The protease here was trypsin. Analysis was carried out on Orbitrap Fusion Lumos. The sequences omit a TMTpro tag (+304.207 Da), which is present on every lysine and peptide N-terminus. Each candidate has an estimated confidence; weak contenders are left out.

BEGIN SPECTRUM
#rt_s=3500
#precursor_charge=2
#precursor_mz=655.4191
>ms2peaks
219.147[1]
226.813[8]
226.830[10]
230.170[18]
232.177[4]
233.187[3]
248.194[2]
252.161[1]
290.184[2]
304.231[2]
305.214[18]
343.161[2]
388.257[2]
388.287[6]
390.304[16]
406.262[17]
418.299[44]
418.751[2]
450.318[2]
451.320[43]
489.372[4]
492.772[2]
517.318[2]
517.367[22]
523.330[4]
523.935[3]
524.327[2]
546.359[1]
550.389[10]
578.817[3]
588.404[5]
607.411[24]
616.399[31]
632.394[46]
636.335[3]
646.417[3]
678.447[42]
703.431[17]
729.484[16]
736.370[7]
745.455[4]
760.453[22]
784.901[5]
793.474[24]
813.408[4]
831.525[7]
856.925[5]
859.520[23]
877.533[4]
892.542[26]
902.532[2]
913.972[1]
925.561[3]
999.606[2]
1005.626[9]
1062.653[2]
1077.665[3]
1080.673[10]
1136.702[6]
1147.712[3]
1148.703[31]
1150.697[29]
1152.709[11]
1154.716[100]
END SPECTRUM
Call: LVDAGVK
Confidence: confident
Molecular formula: C47[13C]14H106N10[15N]4O16 | Theoretical neutral mass: 1308.8262 Da | Share of listed intensity explained: 50% | Bond coverage: 6 of 6
Fragment annotation: {"305.214": "whole tag", "343.161": "VDAG internal", "390.304": "a1", "418.299": "b1", "451.320": "y1", "489.372": "a2", "517.367": "b2", "550.389": "y2", "607.411": "y3", "632.394": "b3", "646.417": "precursor-H2O++", "678.447": "y4", "703.431": "b4", "760.453": "b5", "793.474": "y5", "831.525": "a6", "859.520": "b6", "892.542": "y6"}